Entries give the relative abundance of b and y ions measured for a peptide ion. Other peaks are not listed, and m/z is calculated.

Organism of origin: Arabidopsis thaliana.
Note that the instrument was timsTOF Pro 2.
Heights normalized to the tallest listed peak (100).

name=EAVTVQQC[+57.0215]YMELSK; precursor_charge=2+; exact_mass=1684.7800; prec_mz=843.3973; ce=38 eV
401.203		100 b4
770.375		95 y6
930.406		34 y7
1058.464		98 y8
1186.523		8 y9
1285.592		50 y10
1386.639		34 y11

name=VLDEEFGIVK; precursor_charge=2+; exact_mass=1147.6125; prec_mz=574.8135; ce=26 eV
416.287		49 y4
457.229		94 b4
563.355		100 y5
692.398		37 y6
790.362		77 b7
821.440		54 y7
936.467		89 y8
1049.551		52 y9

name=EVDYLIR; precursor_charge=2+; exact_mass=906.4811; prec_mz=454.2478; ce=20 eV
288.203		45 y2
401.287		100 y3
564.350		41 y4
679.377		100 y5
778.446		26 y6